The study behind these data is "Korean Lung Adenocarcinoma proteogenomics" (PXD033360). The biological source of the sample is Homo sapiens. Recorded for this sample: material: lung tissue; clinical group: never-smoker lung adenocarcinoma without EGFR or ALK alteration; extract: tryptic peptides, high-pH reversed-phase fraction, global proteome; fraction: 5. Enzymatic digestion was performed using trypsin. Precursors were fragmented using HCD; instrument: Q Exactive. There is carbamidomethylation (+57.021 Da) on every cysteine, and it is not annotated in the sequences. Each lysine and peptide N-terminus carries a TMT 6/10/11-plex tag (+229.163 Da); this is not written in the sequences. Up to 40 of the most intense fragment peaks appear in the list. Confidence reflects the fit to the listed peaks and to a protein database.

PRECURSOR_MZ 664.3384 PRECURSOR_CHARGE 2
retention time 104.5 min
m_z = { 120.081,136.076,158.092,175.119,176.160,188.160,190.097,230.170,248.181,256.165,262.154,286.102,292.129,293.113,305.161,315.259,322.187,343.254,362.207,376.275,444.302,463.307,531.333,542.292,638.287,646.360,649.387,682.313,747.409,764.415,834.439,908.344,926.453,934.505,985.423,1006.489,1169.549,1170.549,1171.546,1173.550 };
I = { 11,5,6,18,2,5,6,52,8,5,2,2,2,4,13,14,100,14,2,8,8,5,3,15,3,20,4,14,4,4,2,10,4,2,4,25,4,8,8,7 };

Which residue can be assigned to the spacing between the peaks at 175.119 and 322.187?
Gap of 147.068 observed, consistent with residue mass 147.068 for phenylalanine (F).

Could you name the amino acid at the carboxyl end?
R, that is, arginine.

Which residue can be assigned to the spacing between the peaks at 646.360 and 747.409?
Gap: 101.049 | Match: threonine (T) | Residue mass: 101.048

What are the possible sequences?
ITSDTSGDFR
How sure: 0.99

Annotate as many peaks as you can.
175.119 (y1); 322.187 (y2); 682.313 (y6); 985.423 (y9); 343.254 (b1); 444.302 (b2); 531.333 (b3); 646.360 (b4); 747.409 (b5); 834.439 (b6); 1006.489 (b8); 158.092 (y1-NH3); 305.161 (y2-NH3); 315.259 (a1); 120.081 (immonium F); 230.170 (intact tag)

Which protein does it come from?
Annexin A1 (ANXA1, P04083), residues 168 to 177.

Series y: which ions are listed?
y1, y2, y6 and y9.

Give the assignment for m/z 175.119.
The ion at m/z 175.119 is y1, corresponding to the last residue (R), charge 1+.

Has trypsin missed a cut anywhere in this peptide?
Zero missed sites.